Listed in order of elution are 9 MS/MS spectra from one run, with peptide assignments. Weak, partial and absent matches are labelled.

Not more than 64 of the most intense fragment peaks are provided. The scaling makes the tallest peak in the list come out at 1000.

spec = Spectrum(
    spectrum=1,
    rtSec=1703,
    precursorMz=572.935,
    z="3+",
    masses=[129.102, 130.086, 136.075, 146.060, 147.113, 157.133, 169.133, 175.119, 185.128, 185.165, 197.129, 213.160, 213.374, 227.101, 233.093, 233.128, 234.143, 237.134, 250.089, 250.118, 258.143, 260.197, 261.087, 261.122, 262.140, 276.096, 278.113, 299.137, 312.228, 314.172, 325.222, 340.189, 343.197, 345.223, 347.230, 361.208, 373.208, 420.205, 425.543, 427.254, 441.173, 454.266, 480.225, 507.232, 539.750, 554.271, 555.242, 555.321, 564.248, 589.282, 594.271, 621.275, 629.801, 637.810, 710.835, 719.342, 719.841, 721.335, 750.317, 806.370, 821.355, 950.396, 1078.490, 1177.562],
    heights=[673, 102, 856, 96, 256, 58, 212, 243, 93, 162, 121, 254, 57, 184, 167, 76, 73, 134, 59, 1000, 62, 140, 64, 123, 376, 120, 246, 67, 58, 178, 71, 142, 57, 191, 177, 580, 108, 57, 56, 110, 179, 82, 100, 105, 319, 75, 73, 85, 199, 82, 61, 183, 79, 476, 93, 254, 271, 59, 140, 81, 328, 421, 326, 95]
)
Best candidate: NYYPVKEAENSNMR with an M+2 precursor, 99%
Modifications: none
Monoisotopic mass: 1713.7781 Da
Labelled peaks:
imm Y	136.075
internal PV-CO	169.133
y1	175.119
internal PV	197.129
internal YP-CO	233.128
a2	250.118
internal KE	258.143
b2-NH3	261.087
internal YP	261.122
b2	278.113
internal PVK	325.222
y3	420.205
y11+++	425.543
b3	441.173
internal PVKE	454.266
y4	507.232
y9++	539.750
y10++	589.282
y5	621.275
y11++	637.810
y12-NH3++	710.835
y12++	719.342
y12++ isotope	719.841
y6	750.317
y7	821.355
y8	950.396
y9	1078.490
y10	1177.562

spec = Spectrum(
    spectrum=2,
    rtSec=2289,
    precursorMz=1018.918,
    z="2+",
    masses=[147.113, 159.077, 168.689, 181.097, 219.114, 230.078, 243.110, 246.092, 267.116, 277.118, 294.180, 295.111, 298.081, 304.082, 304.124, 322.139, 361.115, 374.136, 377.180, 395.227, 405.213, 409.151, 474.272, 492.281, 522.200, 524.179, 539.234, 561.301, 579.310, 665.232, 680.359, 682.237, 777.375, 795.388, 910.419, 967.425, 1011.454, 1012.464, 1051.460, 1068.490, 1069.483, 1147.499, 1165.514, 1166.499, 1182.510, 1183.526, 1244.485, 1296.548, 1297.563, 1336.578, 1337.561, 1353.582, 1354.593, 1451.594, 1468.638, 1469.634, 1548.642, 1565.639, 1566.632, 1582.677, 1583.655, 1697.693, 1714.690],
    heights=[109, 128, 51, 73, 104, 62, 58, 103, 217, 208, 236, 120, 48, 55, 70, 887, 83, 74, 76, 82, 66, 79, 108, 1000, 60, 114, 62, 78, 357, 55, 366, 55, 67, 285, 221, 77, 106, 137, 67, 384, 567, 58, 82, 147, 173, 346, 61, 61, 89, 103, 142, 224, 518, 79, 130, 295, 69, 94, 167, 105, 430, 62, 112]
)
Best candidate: SAYMNDGNN(deam)GTDDTSPTFK with an M+1 precursor, 40%; or SAYMN(deam)DGNNGTDDTSPTFK with an M+1 precursor, 35%; or SAYMNDGN(deam)NGTDDTSPTFK with an M+1 precursor, 5%; or SAYMNDGNNGTDDTSPTFK with an M+2 precursor, 5%
Protein: Transcriptional regulator, TraR/DksA family (SAMN05192540_0907, A0A1H4KF42)
Labelled peaks (top candidate):
y1	147.113
b2	159.077
internal ND	230.078
internal MN	246.092
internal YM-CO	267.116
y2	294.180
internal YM	295.111
b3-H2O	304.124
b3	322.139
internal MND	361.115
y3	395.227
internal YMN	409.151
y4-H2O	474.272
y4	492.281
internal YMND	524.179
y5-H2O	561.301
y5	579.310
b6-NH3	665.232
y6	680.359
b6	682.237
y7-H2O	777.375
y7	795.388
y8	910.419
y9	1011.454
y9 isotope	1012.464
y10-NH3	1051.460
y10	1068.490
y11-H2O	1165.514
y11-NH3	1166.499
y11	1183.526
y12	1297.563
y13-H2O	1336.578
y13-NH3	1337.561
y13	1354.593
y14-H2O	1451.594
y15-H2O	1565.639
y15-NH3	1566.632
y15	1583.655
y16-NH3	1697.693
y16	1714.690

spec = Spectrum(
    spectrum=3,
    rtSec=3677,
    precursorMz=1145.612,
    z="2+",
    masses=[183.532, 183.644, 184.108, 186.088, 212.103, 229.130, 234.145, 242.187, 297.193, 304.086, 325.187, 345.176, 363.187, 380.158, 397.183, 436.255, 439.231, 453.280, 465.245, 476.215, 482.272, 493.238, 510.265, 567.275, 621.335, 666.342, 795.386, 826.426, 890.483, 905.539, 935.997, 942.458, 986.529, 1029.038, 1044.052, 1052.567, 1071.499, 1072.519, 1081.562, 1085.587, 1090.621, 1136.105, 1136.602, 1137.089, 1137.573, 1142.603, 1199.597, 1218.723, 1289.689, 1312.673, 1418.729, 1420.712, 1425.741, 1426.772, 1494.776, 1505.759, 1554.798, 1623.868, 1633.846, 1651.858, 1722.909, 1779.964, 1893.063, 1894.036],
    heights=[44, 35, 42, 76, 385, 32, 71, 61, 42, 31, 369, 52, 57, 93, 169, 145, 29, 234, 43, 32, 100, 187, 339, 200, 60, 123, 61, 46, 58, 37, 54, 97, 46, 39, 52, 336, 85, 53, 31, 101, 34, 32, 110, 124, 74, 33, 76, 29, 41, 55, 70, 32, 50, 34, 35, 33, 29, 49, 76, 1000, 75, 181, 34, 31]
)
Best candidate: ANPNLKPELLKEFEVGFESK with an M+1 precursor, 99%
Modifications: none
Monoisotopic mass: 2288.2052 Da
Labelled peaks:
internal NP-CO	184.108
b2	186.088
internal NP	212.103
y2	234.145
internal LK	242.187
internal PNL	325.187
y3-H2O	345.176
y3	363.187
b4-NH3	380.158
b4	397.183
internal NPNL	439.231
internal PNLK	453.280
a5	482.272
b5-NH3	493.238
b5	510.265
y5	567.275
b6-NH3	621.335
y6	666.342
y7	795.386
y14++	826.426
b16++	890.483
y8	942.458
y18-NH3++	1044.052
y18++	1052.567
y9	1071.499
b10	1090.621
p-H2O++	1136.105
p-NH3++	1136.602
y10	1199.597
b11	1218.723
y11	1312.673
y12	1425.741
y13	1554.798
b14	1623.868
y14-H2O	1633.846
y14	1651.858
b16	1779.964
y16	1893.063

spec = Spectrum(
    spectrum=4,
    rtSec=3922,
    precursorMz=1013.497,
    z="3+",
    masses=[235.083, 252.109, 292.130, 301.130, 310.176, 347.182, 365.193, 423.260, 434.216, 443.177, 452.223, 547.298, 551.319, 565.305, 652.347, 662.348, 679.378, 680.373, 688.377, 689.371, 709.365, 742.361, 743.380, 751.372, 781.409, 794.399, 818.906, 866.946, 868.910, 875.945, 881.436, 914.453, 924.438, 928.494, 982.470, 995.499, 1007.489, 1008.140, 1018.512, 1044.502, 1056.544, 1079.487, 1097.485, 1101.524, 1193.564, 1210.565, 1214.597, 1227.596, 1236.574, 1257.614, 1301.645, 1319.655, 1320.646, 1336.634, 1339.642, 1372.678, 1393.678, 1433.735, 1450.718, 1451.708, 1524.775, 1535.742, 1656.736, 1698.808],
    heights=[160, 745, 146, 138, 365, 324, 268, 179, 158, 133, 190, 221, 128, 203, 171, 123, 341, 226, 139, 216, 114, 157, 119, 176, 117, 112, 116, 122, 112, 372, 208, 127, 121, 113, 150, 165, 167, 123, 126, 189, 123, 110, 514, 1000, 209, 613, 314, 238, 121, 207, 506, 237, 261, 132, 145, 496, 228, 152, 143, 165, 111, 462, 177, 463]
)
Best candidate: HNLSISGGSEDLKYYASLGYSDQGAIYK with an M+2 precursor, 99%
Modifications: none
Monoisotopic mass: 3035.4512 Da
Labelled peaks:
b2-NH3	235.083
b2	252.109
y2	310.176
b3-H2O	347.182
b3	365.193
y3	423.260
b4-H2O	434.216
b4	452.223
b5-H2O	547.298
y5	551.319
b5	565.305
b6	652.347
y6-NH3	662.348
y6	679.378
b7	709.365
b14-H2O++	742.361
b14++	751.372
y7	794.399
y8	881.436
b10	982.470
y9	1044.502
b11-H2O	1079.487
b11	1097.485
y10	1101.524
b12-NH3	1193.564
b12	1210.565
y11	1214.597
y23-H2O++	1227.596
y23++	1236.574
y12	1301.645
b13-H2O	1320.646
y25++	1336.634
y13	1372.678
y14	1535.742
y15	1698.808

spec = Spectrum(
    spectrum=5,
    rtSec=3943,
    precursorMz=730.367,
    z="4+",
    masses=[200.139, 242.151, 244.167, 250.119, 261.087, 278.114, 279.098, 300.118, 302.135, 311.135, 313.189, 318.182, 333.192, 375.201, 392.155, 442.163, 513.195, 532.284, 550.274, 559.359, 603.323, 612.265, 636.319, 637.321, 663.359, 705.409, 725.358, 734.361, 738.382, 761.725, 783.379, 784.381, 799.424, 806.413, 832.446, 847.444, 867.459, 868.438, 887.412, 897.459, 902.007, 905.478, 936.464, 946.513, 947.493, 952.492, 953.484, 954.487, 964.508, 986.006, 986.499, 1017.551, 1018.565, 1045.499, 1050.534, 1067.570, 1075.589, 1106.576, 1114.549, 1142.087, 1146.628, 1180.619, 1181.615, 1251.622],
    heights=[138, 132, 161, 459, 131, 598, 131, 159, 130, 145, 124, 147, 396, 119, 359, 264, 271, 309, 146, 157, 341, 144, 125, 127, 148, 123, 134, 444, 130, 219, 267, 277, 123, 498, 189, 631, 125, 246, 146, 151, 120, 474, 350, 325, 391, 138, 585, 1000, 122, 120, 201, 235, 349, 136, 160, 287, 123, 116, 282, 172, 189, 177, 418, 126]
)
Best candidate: TSEGFIALQVHSISDEQKDGTDIIWK with an M+1 precursor, 80%; or TSEGFIALQ(deam)VHSISDEQKDGTDIIWK, 5%
Labelled peaks (top candidate):
b3-H2O	300.118
y2	333.192
y4	559.359
y20+++	761.725
b15-H2O++	784.381
y21+++	799.424
y7	832.446
y23+++	867.459
y16++	936.464
b9	947.493
b18++	986.006
b18++ isotope	986.499
y9	1075.589
y19++	1106.576
y20++	1142.087

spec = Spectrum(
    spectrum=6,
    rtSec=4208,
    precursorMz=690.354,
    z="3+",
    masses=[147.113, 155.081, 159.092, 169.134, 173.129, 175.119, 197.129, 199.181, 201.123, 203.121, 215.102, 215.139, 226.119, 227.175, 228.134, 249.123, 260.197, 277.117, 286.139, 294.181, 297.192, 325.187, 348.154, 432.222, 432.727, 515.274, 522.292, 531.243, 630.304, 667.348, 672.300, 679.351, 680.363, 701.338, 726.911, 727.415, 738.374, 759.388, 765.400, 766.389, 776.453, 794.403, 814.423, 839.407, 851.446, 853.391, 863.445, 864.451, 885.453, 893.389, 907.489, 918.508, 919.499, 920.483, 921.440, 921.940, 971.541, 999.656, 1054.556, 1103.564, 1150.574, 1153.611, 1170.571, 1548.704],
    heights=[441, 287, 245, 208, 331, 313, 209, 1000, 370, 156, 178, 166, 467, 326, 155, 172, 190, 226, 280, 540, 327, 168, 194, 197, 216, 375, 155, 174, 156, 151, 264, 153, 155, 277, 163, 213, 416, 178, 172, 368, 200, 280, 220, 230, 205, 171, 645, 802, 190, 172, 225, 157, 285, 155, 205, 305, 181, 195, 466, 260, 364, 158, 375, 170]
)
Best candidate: LLGYSNHLGLFSEDIDFK with an M+1 precursor, 80%; or something unlisted, 20%
Labelled peaks:
y1	147.113
a2	199.181
b2	227.175
y2	294.181
y4	522.292
y7	853.391
y16++	921.440
y16++ isotope	921.940
y10	1170.571

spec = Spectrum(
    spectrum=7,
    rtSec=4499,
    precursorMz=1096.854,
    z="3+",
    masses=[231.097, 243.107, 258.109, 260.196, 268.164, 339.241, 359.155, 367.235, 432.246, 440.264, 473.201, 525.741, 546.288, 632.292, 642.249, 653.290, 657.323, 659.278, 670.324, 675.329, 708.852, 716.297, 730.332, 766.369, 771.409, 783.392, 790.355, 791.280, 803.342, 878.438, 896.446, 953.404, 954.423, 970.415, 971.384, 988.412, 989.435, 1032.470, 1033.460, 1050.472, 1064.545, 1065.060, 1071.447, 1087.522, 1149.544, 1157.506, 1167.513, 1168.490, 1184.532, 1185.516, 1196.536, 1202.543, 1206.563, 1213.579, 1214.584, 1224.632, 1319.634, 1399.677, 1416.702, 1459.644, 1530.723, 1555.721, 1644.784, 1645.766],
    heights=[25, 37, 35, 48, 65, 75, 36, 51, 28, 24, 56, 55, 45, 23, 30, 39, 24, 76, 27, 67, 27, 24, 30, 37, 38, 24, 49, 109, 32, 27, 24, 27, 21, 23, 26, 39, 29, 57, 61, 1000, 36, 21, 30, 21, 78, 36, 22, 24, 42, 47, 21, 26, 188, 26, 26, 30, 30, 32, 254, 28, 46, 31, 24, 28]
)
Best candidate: TEQNWGSNATLGEALANNPLGVPYDENGDLK with an M+1 precursor, 90%
Modifications: none
Monoisotopic mass: 3286.5378 Da
Labelled peaks:
b2	231.097
internal QN	243.107
internal EQ	258.109
y2	260.196
internal PLG	268.164
b3	359.155
internal PLGV	367.235
y4	432.246
b4	473.201
y9++	525.741
y5	546.288
b5-NH3	642.249
y6-H2O	657.323
b5	659.278
y6	675.329
y13++	708.852
b6	716.297
y7	790.355
b9-NH3	971.384
b9	988.412
y9-H2O	1032.470
y9	1050.472
b10-H2O	1071.447
y10	1149.544
b11-H2O	1184.532
b11-NH3	1185.516
b11	1202.543
y11	1206.563
y12	1319.634
y13-NH3	1399.677
y13	1416.702
b14	1459.644
y14	1530.723
y15	1644.784

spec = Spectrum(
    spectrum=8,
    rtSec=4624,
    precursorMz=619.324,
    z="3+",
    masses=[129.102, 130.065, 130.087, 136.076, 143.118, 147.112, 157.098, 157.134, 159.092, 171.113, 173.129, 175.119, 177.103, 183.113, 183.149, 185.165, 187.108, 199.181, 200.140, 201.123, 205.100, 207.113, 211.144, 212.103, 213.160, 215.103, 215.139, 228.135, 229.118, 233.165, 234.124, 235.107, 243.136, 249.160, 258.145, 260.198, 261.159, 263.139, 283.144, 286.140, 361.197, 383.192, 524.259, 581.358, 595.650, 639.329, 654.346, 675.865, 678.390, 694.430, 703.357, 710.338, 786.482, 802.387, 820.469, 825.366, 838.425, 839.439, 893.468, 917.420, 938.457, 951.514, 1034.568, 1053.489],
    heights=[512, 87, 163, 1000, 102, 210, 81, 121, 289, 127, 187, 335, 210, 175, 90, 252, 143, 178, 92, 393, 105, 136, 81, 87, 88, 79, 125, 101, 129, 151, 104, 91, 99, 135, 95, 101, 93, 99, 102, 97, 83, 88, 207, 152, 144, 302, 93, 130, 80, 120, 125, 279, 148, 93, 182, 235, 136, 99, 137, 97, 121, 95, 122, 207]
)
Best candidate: IPAVDISLEDYGMLYR with an M+1 precursor, 70%; or something unlisted, 30%
Labelled peaks:
imm Y	136.076
y1	175.119
a2	183.149
b2	211.144
y4-NH3++	283.144
internal AVD	286.140
internal PAVD	383.192
y5	639.329
y6	802.387
y7	917.420

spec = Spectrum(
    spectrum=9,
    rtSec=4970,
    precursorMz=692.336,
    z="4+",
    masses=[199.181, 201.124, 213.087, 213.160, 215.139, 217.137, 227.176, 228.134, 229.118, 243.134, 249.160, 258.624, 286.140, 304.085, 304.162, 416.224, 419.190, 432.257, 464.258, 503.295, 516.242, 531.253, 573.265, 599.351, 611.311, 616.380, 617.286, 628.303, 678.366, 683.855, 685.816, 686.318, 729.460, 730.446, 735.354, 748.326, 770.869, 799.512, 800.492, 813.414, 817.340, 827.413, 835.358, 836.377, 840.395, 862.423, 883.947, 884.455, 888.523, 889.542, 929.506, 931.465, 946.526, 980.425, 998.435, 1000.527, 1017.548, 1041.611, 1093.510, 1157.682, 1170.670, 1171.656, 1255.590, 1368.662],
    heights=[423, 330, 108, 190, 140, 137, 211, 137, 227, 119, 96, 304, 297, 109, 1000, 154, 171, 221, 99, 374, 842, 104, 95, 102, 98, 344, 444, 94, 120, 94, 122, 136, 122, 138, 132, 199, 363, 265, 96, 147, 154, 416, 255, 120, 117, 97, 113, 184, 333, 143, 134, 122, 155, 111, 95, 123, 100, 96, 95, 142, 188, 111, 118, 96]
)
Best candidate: GLDIDDDAFKHIEAIIYSMTPDER with an M+2 precursor, 90%
Modifications: none
Monoisotopic mass: 2763.3062 Da
Labelled peaks:
y4++	258.624
b3	286.140
y2	304.162
y3	419.190
y4	516.242
y5	617.286
b13++	735.354
y6	748.326
b14++	770.869
y7-H2O	817.340
b15++	827.413
y7	835.358
b16++	883.947
b16++ isotope	884.455
y8-H2O	980.425
y8	998.435
y9-H2O	1093.510

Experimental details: The origin of the sample is Maribacter sp. MAR_2009_72. Conditions of this sample: strain: MAR_2009_72 (DSM 29384); material: cells; medium: HaHa_100V with 0.3 g/L casamino acids; treatment: galactose; dose: 2 g/L; time: harvest at OD600 0.25. Proteins were subjected to digestion with trypsin. The mass spectrometer used was Q Exactive HF, with HCD as the fragmentation method.